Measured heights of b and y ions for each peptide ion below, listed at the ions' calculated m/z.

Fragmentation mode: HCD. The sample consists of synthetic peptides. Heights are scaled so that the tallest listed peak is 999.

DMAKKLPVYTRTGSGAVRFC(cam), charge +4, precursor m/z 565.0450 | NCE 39
<peaks>
179.048[200] <y1>
192.105[10] <b5+++>
247.075[170] <b2>
318.112[40] <b3>
326.117[100] <y2>
344.197[20] <b6++>
392.723[20] <b7++>
446.207[20] <b4>
482.218[50] <y3>
524.265[30] <y14+++>
555.777[30] <y10++>
574.302[60] <b5>
581.286[80] <y4>
606.301[250] <y11++>
652.324[40] <y5>
687.386[110] <b6>
687.833[999] <y12++>
709.345[50] <y6>
737.367[400] <y13++>
785.893[679] <y14++>
796.377[30] <y7>
842.435[140] <y15++>
853.398[60] <y8>
906.483[80] <y16++>
954.446[80] <y9>
</peaks>

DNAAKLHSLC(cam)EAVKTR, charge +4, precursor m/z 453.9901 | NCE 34
<peaks>
175.119[539] <y1>
192.127[10] <y5+++>
202.634[80] <y3++>
230.077[869] <b2>
252.169[160] <y4++>
276.167[420] <y2>
287.687[330] <y5++>
301.114[170] <b3>
326.180[10] <y8+++>
352.208[60] <y6++>
372.151[30] <b4>
375.698[30] <b7++>
400.877[350] <y10+++>
404.262[999] <y3>
419.214[90] <b8++>
432.224[549] <y7++>
438.571[310] <y11+++>
475.756[30] <b9++>
481.270[330] <y12+++>
488.766[180] <y8++>
503.330[549] <y4>
504.949[599] <y13+++>
528.628[769] <y14+++>
532.282[759] <y9++>
546.947[30] <b15+++>
555.772[30] <b10++>
566.642[50] <y15+++>
574.367[400] <y5>
600.811[609] <y10++>
613.330[30] <b6>
620.293[40] <b11++>
657.353[250] <y11++>
703.410[230] <y6>
721.401[120] <y12++>
756.919[70] <y13++>
863.440[210] <y7>
976.524[60] <y8>
1063.556[110] <y9>
</peaks>

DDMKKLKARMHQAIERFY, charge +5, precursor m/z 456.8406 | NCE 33
<peaks>
182.081[280] <y1>
231.061[140] <b2>
329.150[70] <y2>
364.192[40] <y5++>
452.241[569] <b11+++>
485.251[310] <y3>
494.927[579] <b12+++>
517.273[20] <y12+++>
518.606[370] <b13+++>
597.666[20] <y14+++>
614.293[999] <y4>
640.365[50] <y15+++>
651.349[20] <b16+++>
677.858[260] <b11++>
727.377[230] <y5>
741.887[30] <b12++>
775.406[20] <y12++>
777.406[30] <b13++>
798.414[70] <y6>
</peaks>

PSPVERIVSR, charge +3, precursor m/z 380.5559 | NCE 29
<peaks>
175.119[40] <y1>
185.092[120] <b2>
315.706[30] <y5++>
380.227[100] <y6++>
429.761[100] <y7++>
474.303[20] <y4>
478.288[999] <y8++>
521.804[639] <y9++>
</peaks>

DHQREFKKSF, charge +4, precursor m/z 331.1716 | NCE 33
<peaks>
166.086[519] <y1>
253.093[999] <b2>
253.118[120] <y2>
269.130[310] <b4++>
328.692[170] <y5++>
333.651[390] <b5++>
357.189[270] <b8+++>
381.213[270] <y3>
386.200[310] <b9+++>
402.884[100] <y9+++>
407.186[200] <b6++>
471.233[70] <b7++>
509.308[190] <y4>
666.295[90] <b5>
813.364[80] <b6>
</peaks>

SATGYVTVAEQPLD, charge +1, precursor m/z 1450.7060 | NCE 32
<peaks>
247.129[366] <y2>
317.146[219] <b4>
344.182[999] <y3>
472.240[134] <y4>
480.209[609] <b5>
579.277[536] <b6>
680.325[414] <b7>
779.393[207] <b8>
</peaks>

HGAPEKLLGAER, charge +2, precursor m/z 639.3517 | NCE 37
<peaks>
175.119[200] <y1>
195.088[879] <b2>
266.125[420] <b3>
304.162[20] <y2>
375.199[10] <y3>
393.745[30] <y7++>
432.220[120] <y4>
492.220[20] <b5>
506.793[120] <y9++>
542.311[30] <y10++>
545.304[170] <y5>
570.822[40] <y11++>
620.315[10] <b6>
658.388[200] <y6>
786.483[220] <y7>
915.526[110] <y8>
1012.579[999] <y9>
1083.616[290] <y10>
1103.584[20] <b11>
1140.637[470] <y11>
</peaks>

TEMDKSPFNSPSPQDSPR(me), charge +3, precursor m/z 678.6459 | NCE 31
<peaks>
189.135[50] <y1>
231.098[599] <b2>
286.187[50] <y2>
308.656[20] <y5++>
357.182[999] <y6++>
362.138[20] <b3>
373.219[270] <y3>
395.176[20] <b7++>
400.698[50] <y7++>
449.225[270] <y8++>
477.165[30] <b4>
488.246[180] <y4>
492.741[90] <y9++>
525.732[20] <b9++>
569.248[20] <b10++>
605.260[20] <b5>
616.305[160] <y5>
671.823[70] <y12++>
692.292[150] <b6>
713.358[929] <y6>
715.339[20] <y13++>
779.386[20] <y14++>
789.345[20] <b7>
800.390[350] <y7>
836.900[50] <y15++>
897.442[879] <y8>
902.420[230] <y16++>
936.413[80] <b8>
984.474[180] <y9>
1050.456[60] <b9>
1098.517[90] <y10>
1137.488[80] <b10>
1245.586[20] <y11>
1321.573[40] <b12>
1342.639[90] <y12>
</peaks>

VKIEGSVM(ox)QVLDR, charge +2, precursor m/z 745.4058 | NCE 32
<peaks>
175.119[590] <y1>
228.171[999] <b2>
290.146[159] <y2>
341.255[500] <b3>
357.213[45] <b7++>
403.230[204] <y3>
470.297[136] <b4>
502.298[114] <y4>
527.319[45] <b5>
614.351[68] <b6>
630.357[136] <y5>
631.824[68] <y11++>
695.872[545] <y12++>
713.419[704] <b7>
777.392[204] <y6>
876.461[454] <y7>
963.493[136] <y8>
1020.514[749] <y9>
1087.582[159] <b10>
1149.557[863] <y10>
1200.666[204] <b11>
1262.641[863] <y11>
</peaks>

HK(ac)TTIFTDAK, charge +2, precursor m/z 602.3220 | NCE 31
<peaks>
147.113[300] <y1>
218.150[749] <y2>
291.150[50] <y5++>
308.172[999] <b2>
333.177[180] <y3>
385.713[40] <b6++>
409.219[90] <b3>
434.225[190] <y4>
436.237[40] <b7++>
510.267[90] <b4>
533.793[40] <y9++>
581.293[230] <y5>
623.351[340] <b5>
694.377[80] <y6>
770.420[160] <b6>
795.425[150] <y7>
871.467[40] <b7>
896.472[709] <y8>
986.494[320] <b8>
1057.531[80] <b9>
1066.578[350] <y9>
</peaks>

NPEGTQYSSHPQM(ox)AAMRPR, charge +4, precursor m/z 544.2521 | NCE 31
<peaks>
212.103[190] <b2>
272.172[120] <y2>
341.146[130] <b3>
358.516[150] <y9+++>
398.167[90] <b4>
404.203[160] <y10+++>
433.213[70] <y11+++>
462.224[270] <y12+++>
488.744[80] <y8++>
516.578[420] <y13+++>
537.271[999] <y9++>
559.265[110] <y14+++>
592.947[140] <y15+++>
605.800[210] <y10++>
611.954[480] <y16+++>
649.316[609] <y11++>
654.969[100] <y17+++>
692.832[480] <y12++>
774.364[539] <y13++>
838.393[120] <y14++>
</peaks>

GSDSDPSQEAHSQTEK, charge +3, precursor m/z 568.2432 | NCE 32
<peaks>
145.061[110] <b2>
147.113[70] <y1>
260.088[50] <b3>
276.155[30] <y2>
347.120[40] <b4>
377.203[30] <y3>
400.698[10] <y7++>
462.147[40] <b5>
505.262[20] <y4>
529.249[30] <y9++>
572.765[120] <y10++>
592.294[100] <y5>
621.291[999] <y11++>
678.805[150] <y12++>
722.321[160] <y13++>
729.353[80] <y6>
779.834[170] <y14++>
800.390[90] <y7>
929.432[80] <y8>
1057.491[30] <y9>
1144.523[50] <y10>
1241.576[30] <y11>
</peaks>

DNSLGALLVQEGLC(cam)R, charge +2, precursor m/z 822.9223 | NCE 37
<peaks>
175.119[150] <y1>
230.077[450] <b2>
317.109[300] <b3>
335.150[120] <y2>
430.193[10] <b4>
431.216[20] <y7++>
448.234[40] <y3>
487.215[30] <b5>
505.255[480] <y4>
558.252[70] <b6>
634.298[210] <y5>
671.336[50] <b7>
762.356[500] <y6>
861.425[869] <y7>
974.509[899] <y8>
1087.593[619] <y9>
1158.630[230] <y10>
1215.651[999] <y11>
1328.735[90] <y12>
1415.767[30] <y13>
</peaks>